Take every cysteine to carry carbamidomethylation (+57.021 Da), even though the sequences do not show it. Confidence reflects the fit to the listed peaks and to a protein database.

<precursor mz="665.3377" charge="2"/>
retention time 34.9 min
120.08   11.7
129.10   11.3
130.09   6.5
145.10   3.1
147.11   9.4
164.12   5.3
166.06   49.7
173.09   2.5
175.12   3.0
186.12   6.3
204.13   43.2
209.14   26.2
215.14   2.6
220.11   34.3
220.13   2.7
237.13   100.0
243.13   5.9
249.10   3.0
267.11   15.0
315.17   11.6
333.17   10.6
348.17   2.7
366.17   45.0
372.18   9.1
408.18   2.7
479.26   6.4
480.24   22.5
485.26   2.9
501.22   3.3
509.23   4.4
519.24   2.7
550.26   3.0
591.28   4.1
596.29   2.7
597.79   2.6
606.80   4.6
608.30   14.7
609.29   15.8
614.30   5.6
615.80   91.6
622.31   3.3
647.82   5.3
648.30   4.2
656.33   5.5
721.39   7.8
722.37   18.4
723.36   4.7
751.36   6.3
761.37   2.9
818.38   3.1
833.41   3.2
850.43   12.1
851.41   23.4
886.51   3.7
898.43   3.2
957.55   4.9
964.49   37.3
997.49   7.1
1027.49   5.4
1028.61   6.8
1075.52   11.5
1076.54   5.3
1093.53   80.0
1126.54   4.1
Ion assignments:
147.11: y1+
204.13: y2+
333.17: y3+
480.24: y4+
609.29: y5+
722.37: y6+
851.41: y7+
964.49: y8+
1093.53: y9+
615.80: y10++
237.13: b2+
366.17: b3+
479.26: b4+
608.30: b5+
721.39: b6+
850.43: b7+
997.49: b8+
1126.54: b9+
129.10: y1-H2O+
130.09: y1-NH3+
186.12: y2-H2O+
315.17: y3-H2O+
591.28: y5-H2O+
833.41: y7-H2O+
1075.52: y9-H2O+
606.80: y10-H2O++
348.17: b3-H2O+
209.14: a2+
656.33: p-H2O++
215.14: int(EL-CO)
243.13: int(EL)
249.10: int(HE-H2O)
267.11: int(HE)
372.18: int(ELE)
485.26: int(ELEI)
509.23: int(HELE)
519.24: int(EIEF)
120.08: immonium F
Call: VHELEIEFEGK
Assignment confidence: confident
Formula: C60H92N14O20 | Intensity explained: 80% | From protein: Nucleosome assembly protein 1-like 1 (nap-1, Q19007)

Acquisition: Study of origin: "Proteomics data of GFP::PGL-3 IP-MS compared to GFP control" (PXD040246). Species: Caenorhabditis elegans. The sample: material: embryos; treatment: heat stress (26 °C); extract: GFP-Trap immunoprecipitation. The digesting enzyme was trypsin. MS2 spectra: HCD, acquired on Orbitrap Exploris 480.